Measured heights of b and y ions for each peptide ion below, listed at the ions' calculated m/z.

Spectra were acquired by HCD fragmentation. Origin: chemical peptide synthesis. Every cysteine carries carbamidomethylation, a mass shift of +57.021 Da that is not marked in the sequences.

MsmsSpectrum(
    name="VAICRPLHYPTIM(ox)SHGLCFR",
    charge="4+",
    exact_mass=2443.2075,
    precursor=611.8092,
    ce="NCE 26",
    mz_array=[171.113,175.119,284.197,395.195,438.711,445.550,474.266,482.218,499.904,512.229,545.590,555.797,568.771,595.302,598.304,617.312,619.294,652.324,667.821,711.390,721.013,749.352,758.708,782.387,789.382,810.465,817.882,876.414,947.524,1110.588],
    intensity_array=[237,30,27,36,16,124,595,36,46,19,37,510,24,49,49,26,63,114,999,23,207,205,396,255,34,72,29,30,77,27],
    label=["b2","y1","b3","y6^2","y7^2","y11^3","b8^2","y3","y12^3","y8^2","y13^3","b9^2","y9^2","y4","b15^3","b16^3","y10^2","y5","y11^2","b12^2","y17^3","y12^2","y18^3","y19^3","y6","b7","y13^2","y7","b8","b9"]
)

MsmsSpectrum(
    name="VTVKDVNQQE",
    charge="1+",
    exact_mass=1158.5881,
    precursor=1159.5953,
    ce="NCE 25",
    mz_array=[201.123,276.119,300.192,404.178,428.287,518.221,543.314,617.289,642.382,732.316,756.425,860.411,884.484,959.479,1012.542,1060.527],
    intensity_array=[12,47,21,39,114,73,495,51,999,103,480,438,596,228,637,46],
    label=["b2","y2","b3","y3","b4","y4","b5","y5","b6","y6","b7","y7","b8","y8","b9","y9"]
)

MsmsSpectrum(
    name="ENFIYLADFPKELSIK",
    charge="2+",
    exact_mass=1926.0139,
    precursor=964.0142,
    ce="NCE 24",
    mz_array=[147.113,244.093,260.197,347.229,391.161,460.313,504.245,589.356,630.864,667.309,712.395,717.451,734.361,768.937,780.393,814.503,834.419,842.471,851.430,890.961,899.493,961.572,966.457,1076.599,1113.525,1147.636,1260.720,1423.783,1467.715,1536.867,1580.800,1667.832,1683.936,1780.916],
    intensity_array=[182,278,115,193,999,168,532,87,69,409,306,21,25,252,227,474,134,262,174,17,89,705,224,649,109,993,725,919,78,125,74,48,20,59],
    label=["y1","b2","y2","y3","b3","y4","b4","y5","y11^2","b5","y12^2","y6","b12^2","y13^2","b6","y7","b14^2","y14^2","b7","b15^2","y15^2","y8","b8","y9","b9","y10","y11","y12","b12","y13","b13","b14","y14","b15"]
)

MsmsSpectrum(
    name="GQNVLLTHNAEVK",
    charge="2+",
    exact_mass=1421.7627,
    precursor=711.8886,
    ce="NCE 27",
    mz_array=[147.113,186.087,246.181,300.130,375.224,399.199,446.261,512.283,512.793,560.304,562.327,589.302,619.349,625.367,683.378,697.363,726.414,798.410,863.473,911.495,977.516,1024.579,1048.553,1123.647,1177.596,1237.690,1276.664],
    intensity_array=[218,338,337,487,43,378,41,184,83,121,106,53,435,116,46,285,41,685,67,816,48,999,46,151,317,228,198],
    label=["y1","b2","y2","b3","y3","b4","y4","b5","y9^2","y5","y10^2","b11^2","y11^2","b6","y12^2","y6","b7","y7","b8","y8","b9","y9","b10","y10","b11","y11","b12"]
)

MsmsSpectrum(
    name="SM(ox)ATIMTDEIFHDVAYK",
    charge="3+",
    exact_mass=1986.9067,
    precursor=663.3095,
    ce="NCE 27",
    mz_array=[147.113,235.075,306.112,381.213,407.159,480.282,496.764,561.285,595.309,651.284,669.322,732.367,734.842,791.385,841.908,877.427,879.436,992.520,1236.589,1337.637],
    intensity_array=[115,422,168,35,80,82,28,31,27,31,149,115,488,270,462,999,209,41,38,121],
    label=["y1","b2","b3","y3","b4","y4","y8^2","y9^2","y5","b6","y11^2","y6","y12^2","y13^2","y14^2","y15^2","y7","y8","y10","y11"]
)